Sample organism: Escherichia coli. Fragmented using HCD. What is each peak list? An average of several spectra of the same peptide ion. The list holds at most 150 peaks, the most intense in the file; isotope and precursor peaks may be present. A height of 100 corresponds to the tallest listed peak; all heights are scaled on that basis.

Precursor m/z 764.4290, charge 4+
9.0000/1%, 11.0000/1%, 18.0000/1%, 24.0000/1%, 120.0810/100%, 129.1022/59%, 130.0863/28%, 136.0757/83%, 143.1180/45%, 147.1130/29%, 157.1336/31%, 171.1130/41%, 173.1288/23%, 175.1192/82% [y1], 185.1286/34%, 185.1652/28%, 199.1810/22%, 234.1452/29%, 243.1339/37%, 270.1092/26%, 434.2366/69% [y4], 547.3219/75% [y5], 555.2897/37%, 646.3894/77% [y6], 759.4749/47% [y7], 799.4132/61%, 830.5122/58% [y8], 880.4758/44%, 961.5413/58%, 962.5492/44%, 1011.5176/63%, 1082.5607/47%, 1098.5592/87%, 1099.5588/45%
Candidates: {"KILLM(+15.99)HTPTVLTETVADTLMALVLSTAR": "85%", "KILLMHTPTVLTETVADTLM(+15.99)ALVLSTAR": "5%"}
Modifications: oxidation on M5
Molecular formula: C135H236N34O41S2
Share of listed intensity explained: 27%
Bonds covered: 6 of 27
Source protein: Glyoxylate/hydroxypyruvate reductase B (ghrB, P37666)
Protein's organism: Escherichia coli
Residues the ladder does not order: K1-M20, S25-A27